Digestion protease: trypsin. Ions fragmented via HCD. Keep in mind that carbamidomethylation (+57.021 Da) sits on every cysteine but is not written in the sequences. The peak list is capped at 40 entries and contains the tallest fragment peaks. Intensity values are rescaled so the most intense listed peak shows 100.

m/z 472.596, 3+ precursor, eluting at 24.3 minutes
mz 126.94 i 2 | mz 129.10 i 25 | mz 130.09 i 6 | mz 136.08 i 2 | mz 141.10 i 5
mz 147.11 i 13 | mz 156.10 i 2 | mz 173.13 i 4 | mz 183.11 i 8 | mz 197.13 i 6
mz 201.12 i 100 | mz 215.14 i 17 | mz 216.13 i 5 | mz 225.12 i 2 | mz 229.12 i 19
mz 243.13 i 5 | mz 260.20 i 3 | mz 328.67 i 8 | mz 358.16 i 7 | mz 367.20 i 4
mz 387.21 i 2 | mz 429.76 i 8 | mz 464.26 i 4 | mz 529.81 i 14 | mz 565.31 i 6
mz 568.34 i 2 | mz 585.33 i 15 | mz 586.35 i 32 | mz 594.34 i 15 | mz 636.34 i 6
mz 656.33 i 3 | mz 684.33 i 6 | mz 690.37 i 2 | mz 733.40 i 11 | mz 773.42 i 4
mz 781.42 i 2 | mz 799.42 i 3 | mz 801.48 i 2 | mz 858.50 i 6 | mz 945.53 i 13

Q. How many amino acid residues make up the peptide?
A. A total of 14 residues.

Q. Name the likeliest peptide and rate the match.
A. DLELSGSKPGATLK
Reliability: 0.99

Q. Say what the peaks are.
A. y1 +K = 147.11, y2 +L = 260.20, y6 = 586.35, y8 +SK = 801.48, y9 +G = 858.50, y9 2+ = 429.76, y10 +S = 945.53, y11 2+ +L = 529.81, y12 2+ +E = 594.34, b2 +DL = 229.12, b3 +E = 358.16, y1-H2O = 129.10, y1-NH3 = 130.09, y6-H2O = 568.34, y10-H2O 2+ = 464.26, y12-H2O 2+ = 585.33, b7-H2O = 684.33, a2 = 201.12, int. TL-H2O = 197.13, int. TL = 215.14, int. SK = 216.13, int. LE-H2O = 225.12, int. LE = 243.13

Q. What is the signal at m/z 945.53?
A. Identity of m/z 945.53: y10 - the last 10 residues (SGSKPGATLK), charge 1+.

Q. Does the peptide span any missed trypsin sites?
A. Zero.

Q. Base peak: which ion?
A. The signal at m/z 201.12 corresponds to a2, namely the first 2 residues (DL), charge 1+, minus CO.